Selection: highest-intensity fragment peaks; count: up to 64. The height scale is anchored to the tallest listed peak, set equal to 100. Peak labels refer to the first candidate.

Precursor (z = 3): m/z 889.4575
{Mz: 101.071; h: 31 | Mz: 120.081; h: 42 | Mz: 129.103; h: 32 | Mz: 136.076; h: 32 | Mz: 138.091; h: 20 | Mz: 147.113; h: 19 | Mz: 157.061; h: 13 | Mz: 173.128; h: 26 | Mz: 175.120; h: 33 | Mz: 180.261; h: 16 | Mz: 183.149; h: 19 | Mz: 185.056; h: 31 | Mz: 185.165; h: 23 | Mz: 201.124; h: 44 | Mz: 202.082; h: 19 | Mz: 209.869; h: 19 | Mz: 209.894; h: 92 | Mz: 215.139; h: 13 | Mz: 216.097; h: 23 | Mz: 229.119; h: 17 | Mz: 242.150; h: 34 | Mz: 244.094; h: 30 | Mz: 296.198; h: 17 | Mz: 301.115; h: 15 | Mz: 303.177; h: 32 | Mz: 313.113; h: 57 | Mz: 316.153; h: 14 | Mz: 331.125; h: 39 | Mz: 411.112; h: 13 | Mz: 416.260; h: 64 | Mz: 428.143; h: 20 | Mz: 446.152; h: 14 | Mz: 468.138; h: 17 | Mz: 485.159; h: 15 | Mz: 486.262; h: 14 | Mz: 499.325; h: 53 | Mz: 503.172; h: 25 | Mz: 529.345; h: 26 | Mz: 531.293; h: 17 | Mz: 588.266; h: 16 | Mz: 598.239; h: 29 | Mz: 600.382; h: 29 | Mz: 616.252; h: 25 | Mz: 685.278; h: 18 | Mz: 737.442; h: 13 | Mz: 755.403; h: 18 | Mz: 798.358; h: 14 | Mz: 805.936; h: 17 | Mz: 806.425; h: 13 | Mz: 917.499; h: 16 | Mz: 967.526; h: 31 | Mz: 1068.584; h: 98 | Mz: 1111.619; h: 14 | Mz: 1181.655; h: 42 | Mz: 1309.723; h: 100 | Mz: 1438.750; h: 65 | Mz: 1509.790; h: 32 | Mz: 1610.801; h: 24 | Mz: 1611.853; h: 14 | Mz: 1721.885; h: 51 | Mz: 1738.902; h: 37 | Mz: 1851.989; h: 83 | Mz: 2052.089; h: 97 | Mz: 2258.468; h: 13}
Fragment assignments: nothing assigned
Top hit: no reliable match
Measured neutral mass: 2665.351 Da

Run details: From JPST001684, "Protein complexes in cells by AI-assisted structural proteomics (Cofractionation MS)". The biological source of the sample is Bacillus subtilis subsp. subtilis str. 168. Sample conditions: strain: 168. Enzyme used for proteolysis: trypsin. Mass spectrometer used: Q Exactive.